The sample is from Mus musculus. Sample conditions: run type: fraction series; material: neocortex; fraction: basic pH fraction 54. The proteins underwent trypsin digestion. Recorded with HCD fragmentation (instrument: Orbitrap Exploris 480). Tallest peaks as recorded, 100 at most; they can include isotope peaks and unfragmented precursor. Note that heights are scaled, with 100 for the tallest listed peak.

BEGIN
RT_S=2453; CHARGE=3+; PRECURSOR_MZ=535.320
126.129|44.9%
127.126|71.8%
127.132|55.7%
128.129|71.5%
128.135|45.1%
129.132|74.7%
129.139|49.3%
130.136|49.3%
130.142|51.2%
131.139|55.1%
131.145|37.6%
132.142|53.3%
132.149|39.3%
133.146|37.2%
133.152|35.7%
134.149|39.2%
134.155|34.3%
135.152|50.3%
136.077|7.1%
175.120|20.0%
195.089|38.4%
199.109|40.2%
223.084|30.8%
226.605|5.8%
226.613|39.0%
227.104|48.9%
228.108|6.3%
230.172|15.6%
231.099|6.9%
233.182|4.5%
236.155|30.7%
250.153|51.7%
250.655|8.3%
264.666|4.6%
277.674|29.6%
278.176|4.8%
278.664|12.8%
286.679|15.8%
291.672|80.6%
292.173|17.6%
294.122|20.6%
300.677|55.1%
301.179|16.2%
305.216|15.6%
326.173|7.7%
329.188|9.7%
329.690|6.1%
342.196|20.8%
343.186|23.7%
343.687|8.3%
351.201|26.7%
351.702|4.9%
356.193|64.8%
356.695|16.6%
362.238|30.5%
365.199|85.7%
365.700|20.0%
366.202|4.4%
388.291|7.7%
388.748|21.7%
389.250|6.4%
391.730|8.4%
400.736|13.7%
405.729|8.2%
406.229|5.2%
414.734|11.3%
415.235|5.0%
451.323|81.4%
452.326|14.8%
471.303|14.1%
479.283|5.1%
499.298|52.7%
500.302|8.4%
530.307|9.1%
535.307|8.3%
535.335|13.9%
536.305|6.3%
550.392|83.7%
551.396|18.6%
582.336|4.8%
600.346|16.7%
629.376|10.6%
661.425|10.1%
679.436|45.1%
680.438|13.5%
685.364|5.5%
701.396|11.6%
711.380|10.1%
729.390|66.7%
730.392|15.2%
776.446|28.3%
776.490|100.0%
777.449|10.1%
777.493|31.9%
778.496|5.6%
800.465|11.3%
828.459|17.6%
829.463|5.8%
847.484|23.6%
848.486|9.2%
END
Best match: (tmtpro)-GHTEVPEVK(tmtpro) (high)
Modifications: a TMTpro tag on the N-terminus and a TMTpro tag on K9
Molecular formula: C59[13C]14H120N14[15N]4O21
Backbone bonds with an ion: 8 of 8
From protein: Phosphatidylinositol-3,5-bisphosphate 3-phosphatase MTMR3 (Mtmr3, Q8K296)
Location: 710-718
Observed mass: 1602.938 Da
Marked peaks: 126.13 tag reporter, 127.13 tag reporter, 127.13 tag reporter, 128.13 tag reporter, 128.14 tag reporter, 129.13 tag reporter, 129.14 tag reporter, 130.14 tag reporter, 130.14 tag reporter, 131.14 tag reporter, 131.15 tag reporter, 132.14 tag reporter, 132.15 tag reporter, 133.15 tag reporter, 133.15 tag reporter, 134.15 tag reporter, 134.16 tag reporter, 135.15 tag reporter, 199.11 internal PE-CO, 227.10 internal PE, 228.11 internal PE iso1, 231.10 internal TE, 250.15 b2(2+), 250.66 b2(2+) iso1, 291.67 b3-H2O(2+), 292.17 b3-H2O(2+) iso1, 300.68 b3(2+), 301.18 b3(2+) iso1, 305.22 whole tag, 326.17 internal EVP, 356.19 b4-H2O(2+), 356.70 b4-H2O(2+) iso1, 362.24 b1, 365.20 b4(2+), 365.70 b4(2+) iso1, 366.20 b4(2+) iso2, 388.75 y4(2+), 389.25 y4(2+) iso1, 405.73 b5-H2O(2+), 406.23 b5-H2O(2+) iso1, 414.73 b5(2+), 415.24 b5(2+) iso1, 451.32 y1, 452.33 y1 iso1, 471.30 a2, 499.30 b2, 500.30 b2 iso1, 550.39 y2, 551.40 y2 iso1, 582.34 b3-H2O, 600.35 b3, 661.43 y3-H2O, 679.44 y3, 680.44 y3 iso1, 701.40 a4, 711.38 b4-H2O, 729.39 b4, 730.39 b4 iso1, 776.49 y4, 777.49 y4 iso1, 778.50 y4 iso2, 800.47 a5, 828.46 b5, 829.46 b5 iso1